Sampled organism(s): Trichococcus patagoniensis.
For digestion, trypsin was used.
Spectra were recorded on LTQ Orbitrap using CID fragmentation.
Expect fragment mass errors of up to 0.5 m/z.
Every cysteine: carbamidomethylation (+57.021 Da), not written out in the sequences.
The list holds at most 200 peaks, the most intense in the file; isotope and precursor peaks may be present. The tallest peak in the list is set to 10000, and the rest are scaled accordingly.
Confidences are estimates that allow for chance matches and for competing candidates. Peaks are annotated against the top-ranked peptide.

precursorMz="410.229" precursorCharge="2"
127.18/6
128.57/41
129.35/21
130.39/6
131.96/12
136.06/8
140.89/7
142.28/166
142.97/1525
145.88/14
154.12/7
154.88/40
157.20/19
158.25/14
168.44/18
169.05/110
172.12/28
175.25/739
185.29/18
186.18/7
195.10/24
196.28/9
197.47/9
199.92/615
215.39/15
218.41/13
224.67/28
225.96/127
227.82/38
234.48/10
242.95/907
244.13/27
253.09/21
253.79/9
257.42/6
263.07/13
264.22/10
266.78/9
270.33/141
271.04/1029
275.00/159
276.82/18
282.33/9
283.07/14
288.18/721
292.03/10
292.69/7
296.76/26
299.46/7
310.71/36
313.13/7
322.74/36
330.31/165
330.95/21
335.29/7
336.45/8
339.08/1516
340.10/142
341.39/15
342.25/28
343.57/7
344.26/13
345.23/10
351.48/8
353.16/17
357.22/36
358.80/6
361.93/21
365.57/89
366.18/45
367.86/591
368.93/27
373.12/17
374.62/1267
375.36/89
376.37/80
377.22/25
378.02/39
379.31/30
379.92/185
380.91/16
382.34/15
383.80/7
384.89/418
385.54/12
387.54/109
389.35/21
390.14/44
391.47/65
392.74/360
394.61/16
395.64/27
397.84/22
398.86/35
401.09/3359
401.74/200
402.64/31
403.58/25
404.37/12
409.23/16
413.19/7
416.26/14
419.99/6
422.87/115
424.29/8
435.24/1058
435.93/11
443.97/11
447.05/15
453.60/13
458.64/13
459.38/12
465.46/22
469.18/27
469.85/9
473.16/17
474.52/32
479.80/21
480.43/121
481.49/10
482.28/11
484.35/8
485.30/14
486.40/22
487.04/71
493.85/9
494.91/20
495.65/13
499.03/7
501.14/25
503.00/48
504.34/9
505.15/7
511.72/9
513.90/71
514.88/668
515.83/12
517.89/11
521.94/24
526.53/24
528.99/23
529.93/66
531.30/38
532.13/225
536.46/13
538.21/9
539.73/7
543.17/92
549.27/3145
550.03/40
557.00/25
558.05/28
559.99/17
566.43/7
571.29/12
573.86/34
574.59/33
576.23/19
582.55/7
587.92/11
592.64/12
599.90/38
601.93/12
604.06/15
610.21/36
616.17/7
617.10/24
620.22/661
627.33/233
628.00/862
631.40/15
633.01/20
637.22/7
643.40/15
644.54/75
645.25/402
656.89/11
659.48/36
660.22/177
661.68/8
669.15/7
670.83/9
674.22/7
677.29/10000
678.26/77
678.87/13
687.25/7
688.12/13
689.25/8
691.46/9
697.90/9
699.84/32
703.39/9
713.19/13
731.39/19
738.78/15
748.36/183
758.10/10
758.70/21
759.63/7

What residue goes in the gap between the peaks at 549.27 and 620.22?
Difference 70.95, in line with alanine (A) (residue mass 71.04).

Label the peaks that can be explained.
y2 +LR at 288.18, y3 +F at 435.24, y4 +N at 549.27, y5 +A at 620.22, y6 +G at 677.29, y6^2 at 339.08, y7^2 +A at 374.62, b2 +AA at 142.97, b3 +G at 199.92, b4 +A at 271.04, b6 +NF at 532.13, b7 +L at 645.25, b7-18 at 627.33, p-18^2 at 401.09, y6 isotope at 678.26

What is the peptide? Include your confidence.
AAGANFLR
Confidence: almost certain, 99%

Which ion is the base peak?
m/z 677.29 corresponds to y6, i.e. the last 6 residues (GANFLR), charge 1+.

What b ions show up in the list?
b2, b3, b4, b6 and b7.

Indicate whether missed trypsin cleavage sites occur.
No.